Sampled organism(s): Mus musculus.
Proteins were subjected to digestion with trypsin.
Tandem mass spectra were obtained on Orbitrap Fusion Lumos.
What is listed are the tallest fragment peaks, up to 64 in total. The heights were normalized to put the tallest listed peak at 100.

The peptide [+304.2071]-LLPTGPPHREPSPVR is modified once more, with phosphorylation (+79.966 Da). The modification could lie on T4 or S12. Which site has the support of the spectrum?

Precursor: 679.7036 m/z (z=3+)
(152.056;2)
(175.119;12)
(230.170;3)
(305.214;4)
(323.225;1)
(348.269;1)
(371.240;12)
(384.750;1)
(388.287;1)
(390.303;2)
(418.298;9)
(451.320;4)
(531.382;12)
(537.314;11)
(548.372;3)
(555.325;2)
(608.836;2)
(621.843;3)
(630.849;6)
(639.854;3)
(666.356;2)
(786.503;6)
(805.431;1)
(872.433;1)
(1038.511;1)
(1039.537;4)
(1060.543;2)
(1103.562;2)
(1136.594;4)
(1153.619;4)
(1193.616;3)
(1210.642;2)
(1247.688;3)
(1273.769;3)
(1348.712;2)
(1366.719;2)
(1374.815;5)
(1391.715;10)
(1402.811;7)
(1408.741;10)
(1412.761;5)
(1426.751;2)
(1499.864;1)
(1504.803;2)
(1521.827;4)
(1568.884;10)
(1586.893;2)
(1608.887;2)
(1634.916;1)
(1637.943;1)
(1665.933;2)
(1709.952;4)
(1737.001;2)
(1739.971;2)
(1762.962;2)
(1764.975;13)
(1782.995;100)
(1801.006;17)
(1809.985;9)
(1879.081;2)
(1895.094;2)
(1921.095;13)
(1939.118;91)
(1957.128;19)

ion(s): b5+ at 786.503, b9+ at 1273.769 and b10+ at 1402.811 | fits: S12 | does not fit: T4. Assigned site S12: [+304.2071]-LLPTGPPHREPS[+79.9663]PVR.

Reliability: 99%
Annotated peaks: y1+ = 175.119; b2+ = 531.382; y3+ = 371.240; y5-H3PO4+ = 537.314; y13-H3PO4+ = 1408.741; b12-H3PO4+ = 1568.884; b1+ = 418.298; b10+ = 1402.811; b5+ = 786.503; a10+ = 1374.815; tag ion = 305.214; y14-H3PO4+ = 1521.827; y10-H3PO4+ = 1153.619; b9+ = 1273.769; b13-H3PO4+ = 1665.933; y11-H3PO4+ = 1210.642; a1+ = 390.303; y6-H3PO4+ = 666.356; b11+ = 1499.864